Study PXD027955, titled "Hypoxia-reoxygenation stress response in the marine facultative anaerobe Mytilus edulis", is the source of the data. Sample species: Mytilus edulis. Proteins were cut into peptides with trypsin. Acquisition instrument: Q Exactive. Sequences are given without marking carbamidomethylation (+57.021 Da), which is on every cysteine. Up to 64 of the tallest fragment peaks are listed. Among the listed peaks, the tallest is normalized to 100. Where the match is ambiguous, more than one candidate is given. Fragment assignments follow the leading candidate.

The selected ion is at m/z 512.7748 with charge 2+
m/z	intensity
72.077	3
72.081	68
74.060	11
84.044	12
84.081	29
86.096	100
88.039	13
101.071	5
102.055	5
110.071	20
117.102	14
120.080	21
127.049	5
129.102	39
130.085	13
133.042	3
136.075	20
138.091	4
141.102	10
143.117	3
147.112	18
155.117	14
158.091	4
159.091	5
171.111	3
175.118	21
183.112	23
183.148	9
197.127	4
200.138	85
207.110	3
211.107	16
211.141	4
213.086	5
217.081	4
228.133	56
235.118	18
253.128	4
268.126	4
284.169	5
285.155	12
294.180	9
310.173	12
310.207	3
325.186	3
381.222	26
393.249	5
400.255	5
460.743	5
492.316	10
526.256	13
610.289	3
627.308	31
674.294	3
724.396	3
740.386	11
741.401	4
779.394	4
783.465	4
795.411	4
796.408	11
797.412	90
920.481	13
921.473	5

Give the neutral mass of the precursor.
1023.535 Da, where the mass equals 2 times (m/z − 1.00728).

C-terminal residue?
Arginine, symbol R.

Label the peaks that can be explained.
immonium L/I 86.096
y7 797.412
a2 200.138
b2 228.133
y5 627.308
y1 175.118
immonium Y 136.075
b2-NH3 211.107
y4 526.256
b3 285.155
immonium T 74.060
y6 740.386
y1-NH3 158.091
b3-NH3 268.126
y7-H2O 779.394
internal LG-CO 143.117
internal LG 171.111

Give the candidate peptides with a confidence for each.
  NLGLTSTYR	0.99

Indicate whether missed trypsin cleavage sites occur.
Zero.

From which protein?
IRS-type PTB domain-containing protein (MEDL_20994, A0A8S3RFC9), residues 106 to 114.

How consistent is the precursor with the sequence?
Referenced to the computed m/z of 512.7747, the error is +0.1 ppm.

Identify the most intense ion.
Assignment for m/z 86.096: immonium L/I, i.e. the immonium ion of leucine or isoleucine.